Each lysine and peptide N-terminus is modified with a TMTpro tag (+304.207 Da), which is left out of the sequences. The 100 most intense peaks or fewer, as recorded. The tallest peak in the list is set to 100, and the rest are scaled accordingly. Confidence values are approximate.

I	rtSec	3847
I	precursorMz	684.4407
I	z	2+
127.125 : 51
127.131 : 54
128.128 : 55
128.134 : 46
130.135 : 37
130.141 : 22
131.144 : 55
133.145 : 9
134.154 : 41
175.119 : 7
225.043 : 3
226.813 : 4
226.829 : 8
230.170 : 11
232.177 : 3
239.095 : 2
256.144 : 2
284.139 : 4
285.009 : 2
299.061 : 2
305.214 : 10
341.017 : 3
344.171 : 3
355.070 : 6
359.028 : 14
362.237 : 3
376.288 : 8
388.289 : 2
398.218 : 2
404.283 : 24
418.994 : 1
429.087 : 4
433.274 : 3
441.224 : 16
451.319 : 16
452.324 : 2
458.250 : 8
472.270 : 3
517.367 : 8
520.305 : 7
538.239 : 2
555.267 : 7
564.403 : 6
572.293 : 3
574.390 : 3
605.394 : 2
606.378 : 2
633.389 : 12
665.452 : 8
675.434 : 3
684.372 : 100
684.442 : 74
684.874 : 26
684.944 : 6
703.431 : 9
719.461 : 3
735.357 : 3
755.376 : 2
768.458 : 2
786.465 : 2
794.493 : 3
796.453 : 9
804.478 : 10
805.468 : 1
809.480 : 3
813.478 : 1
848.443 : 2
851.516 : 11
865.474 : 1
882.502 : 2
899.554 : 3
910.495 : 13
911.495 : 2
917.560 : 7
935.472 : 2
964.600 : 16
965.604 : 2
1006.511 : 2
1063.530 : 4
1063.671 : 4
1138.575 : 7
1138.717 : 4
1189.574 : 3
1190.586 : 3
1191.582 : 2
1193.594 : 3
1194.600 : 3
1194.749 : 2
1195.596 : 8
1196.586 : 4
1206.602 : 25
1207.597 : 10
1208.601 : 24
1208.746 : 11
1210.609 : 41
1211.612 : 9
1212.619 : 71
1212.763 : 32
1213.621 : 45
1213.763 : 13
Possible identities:
- VLGETIK - 99%
Mods: only the fixed ones | Mass error: -0.9 ppm | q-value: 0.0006 | Order not fixed by the main ion series: none
Fragment annotation: parent^2 684.442, reporter 131.144, reporter 128.128, reporter 127.131, reporter 127.125, reporter 128.134, reporter 134.154, reporter 130.135, b1 404.283, reporter 130.141, y6 964.600, y1 451.319, y5 851.516, b5 804.478, whole tag 305.214, reporter 133.145, b4 703.431, a1 376.288, b2 517.367, y3 665.452, b6 917.560, parent^2 13C 684.944, y2 564.403, b6-H2O 899.554, parent-H2O^2 675.434, b3 574.390, y4 794.493, y6 13C 965.604, y1 13C 452.324, b5-H2O 786.465
Likely also present: GASIYNPWR/2 at m/z 684.37, with y1 175.119, b2 433.274, y3 458.250, b3 520.305, y4 572.293, b4 633.389, y5 735.357, b5 796.453, y6 848.443, b6 910.495, y7 935.472, y8 1006.511

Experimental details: The protease here was trypsin. Spectra were acquired on Orbitrap Fusion Lumos.